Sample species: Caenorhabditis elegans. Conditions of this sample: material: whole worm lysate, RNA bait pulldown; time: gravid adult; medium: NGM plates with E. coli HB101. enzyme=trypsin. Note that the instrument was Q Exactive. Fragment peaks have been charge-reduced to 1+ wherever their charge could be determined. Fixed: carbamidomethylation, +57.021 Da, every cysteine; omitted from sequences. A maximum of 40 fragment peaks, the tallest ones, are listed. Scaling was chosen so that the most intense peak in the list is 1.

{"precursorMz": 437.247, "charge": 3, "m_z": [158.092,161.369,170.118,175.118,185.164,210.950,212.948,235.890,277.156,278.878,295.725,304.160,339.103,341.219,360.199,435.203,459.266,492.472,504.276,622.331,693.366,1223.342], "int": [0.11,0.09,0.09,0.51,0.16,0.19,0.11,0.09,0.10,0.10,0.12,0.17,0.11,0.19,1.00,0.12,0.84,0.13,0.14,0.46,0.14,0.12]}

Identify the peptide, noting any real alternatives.
VIQYLAYVANR (prob. 0.99)

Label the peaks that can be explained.
158.092  y1-NH3
175.118  y1
185.164  a2
277.156  int YL
341.219  b3
360.199  y3
459.266  y4
504.276  b4
622.331  y5
693.366  y6

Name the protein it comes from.
Non-muscle myosin heavy chain II (nmy-2, Q22869), residues 192 to 202.

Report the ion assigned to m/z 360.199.
The annotation at m/z 360.199 is y3, which stands for the last 3 residues (ANR), charge 1+.